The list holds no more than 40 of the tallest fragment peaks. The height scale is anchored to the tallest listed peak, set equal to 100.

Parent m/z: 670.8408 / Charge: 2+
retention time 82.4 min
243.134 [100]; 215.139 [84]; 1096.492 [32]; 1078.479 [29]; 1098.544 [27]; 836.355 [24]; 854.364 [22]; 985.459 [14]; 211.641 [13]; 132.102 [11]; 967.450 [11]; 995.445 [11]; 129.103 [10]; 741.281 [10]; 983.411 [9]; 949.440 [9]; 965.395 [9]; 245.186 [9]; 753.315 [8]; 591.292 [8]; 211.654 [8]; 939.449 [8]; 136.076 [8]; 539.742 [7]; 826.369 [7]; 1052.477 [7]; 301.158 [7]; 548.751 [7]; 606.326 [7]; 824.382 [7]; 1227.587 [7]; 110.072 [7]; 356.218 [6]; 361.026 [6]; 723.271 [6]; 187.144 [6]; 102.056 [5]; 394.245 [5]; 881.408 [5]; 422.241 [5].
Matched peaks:
m/z 132.102: y(1)
m/z 245.186: y(2)
m/z 985.459: y(9)
m/z 1098.544: y(10)
m/z 1227.587: y(11)
m/z 243.134: b(2)
m/z 356.218: b(3)
m/z 824.382: b(7)
m/z 881.408: b(8)
m/z 995.445: b(9)
m/z 1096.492: b(10)
m/z 548.751: b(10)²⁺
m/z 967.450: y(9)-H2O
m/z 1078.479: b(10)-H2O
m/z 539.742: b(10)-H2O²⁺
m/z 215.139: a(2)
m/z 102.056: imm. E
m/z 110.072: imm. H
Candidate: IELSDEHGNTIL (99%)
Mods: none
Formula: C57H93N15O22
Calculated mass: 1339.6620 Da
Precursor error: +3.8 ppm
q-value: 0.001
Source protein: Abnormal spindle-like microcephaly-associated protein (ASPM, Q8IZT6)
Position in protein: 1021-1032
Order taken from the database: S4-H7

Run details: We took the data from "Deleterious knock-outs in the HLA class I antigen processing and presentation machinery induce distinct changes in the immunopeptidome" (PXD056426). The sample originates from Homo sapiens. Experimental condition: strain: HAP1; material: cultured cells; extract: HLA class I immunopeptides (W6/32 immunoprecipitation). The workflow contained no protease digestion step. Which instrument and fragmentation? Q Exactive HF and HCD.